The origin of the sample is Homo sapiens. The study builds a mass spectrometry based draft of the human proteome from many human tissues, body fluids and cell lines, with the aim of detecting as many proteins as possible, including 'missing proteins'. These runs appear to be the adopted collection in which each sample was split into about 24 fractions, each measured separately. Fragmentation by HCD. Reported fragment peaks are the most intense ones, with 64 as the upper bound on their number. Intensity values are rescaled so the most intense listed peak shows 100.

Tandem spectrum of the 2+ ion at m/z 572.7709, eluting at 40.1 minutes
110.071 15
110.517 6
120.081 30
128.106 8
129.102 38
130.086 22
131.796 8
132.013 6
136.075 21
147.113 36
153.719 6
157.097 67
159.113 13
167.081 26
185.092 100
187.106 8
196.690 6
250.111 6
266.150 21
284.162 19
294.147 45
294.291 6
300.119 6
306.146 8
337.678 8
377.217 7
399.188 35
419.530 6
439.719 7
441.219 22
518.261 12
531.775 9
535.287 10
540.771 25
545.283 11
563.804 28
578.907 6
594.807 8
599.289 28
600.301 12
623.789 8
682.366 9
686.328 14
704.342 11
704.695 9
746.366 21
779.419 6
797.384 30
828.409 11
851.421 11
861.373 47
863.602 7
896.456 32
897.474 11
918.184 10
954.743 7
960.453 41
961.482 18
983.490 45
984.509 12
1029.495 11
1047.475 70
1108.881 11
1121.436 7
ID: PSVDFSAFM(+15.99)K (very high)
Calculated monoisotopic mass: 1143.5270 Da
Matched intensity: 69%
Bonds covered: 8 of 9
Neutral mass: 1143.527 Da
Residues the ladder does not order: S6-A7
Explained peaks:
* 120.08 = imm(F)
* 129.10 = y1-H2O
* 130.09 = y1-NH3
* 147.11 = y1
* 157.10 = a2
* 167.08 = b2-H2O
* 185.09 = b2
* 266.15 = b3-H2O
* 284.16 = b3
* 294.15 = y2
* 306.15 = int. FSA
* 377.22 = y3-CH4SO
* 399.19 = b4
* 441.22 = y3
* 535.29 = y5-CH4SO
* 540.77 = precursor-CH4SO²⁺
* 599.29 = y5
* 686.33 = b7-H2O
* 746.37 = y6
* 797.38 = y7-CH4SO
* 861.37 = y7
* 896.46 = y8-CH4SO
* 960.45 = y8
* 983.49 = y9-CH4SO
* 1047.48 = y9